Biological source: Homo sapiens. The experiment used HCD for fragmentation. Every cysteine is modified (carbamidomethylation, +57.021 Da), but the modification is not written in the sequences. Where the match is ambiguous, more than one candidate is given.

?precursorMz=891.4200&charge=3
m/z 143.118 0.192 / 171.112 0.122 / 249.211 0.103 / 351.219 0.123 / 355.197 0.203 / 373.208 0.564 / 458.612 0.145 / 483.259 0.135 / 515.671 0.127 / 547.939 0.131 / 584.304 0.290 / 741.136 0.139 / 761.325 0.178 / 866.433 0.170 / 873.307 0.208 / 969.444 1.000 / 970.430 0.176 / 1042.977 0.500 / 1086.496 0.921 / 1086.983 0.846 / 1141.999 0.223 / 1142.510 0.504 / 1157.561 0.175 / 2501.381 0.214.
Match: AVTTQSFGSNAEGQHSGFGPQPNPEK 0.90
Mods: none
Explained intensity: 68%
Cleavages seen: 8 of 25
Protein: Leukocyte receptor cluster member 8 (LENG8, Q96PV6)
Residues: 244-269
Precursor neutral mass: 2671.238 Da
Identified fragments:
969.44: y(19)++
1086.50: y(21)++
373.21: b(4)+
1142.51: b(23)-NH3++ 13C
1042.98: y(20)++
584.30: y(5)+
1142.00: b(23)-NH3++
355.20: b(4)-H2O+
143.12: a(2)+
1157.56: y(11)+
866.43: y(8)+
483.26: b(5)-H2O+
171.11: b(2)+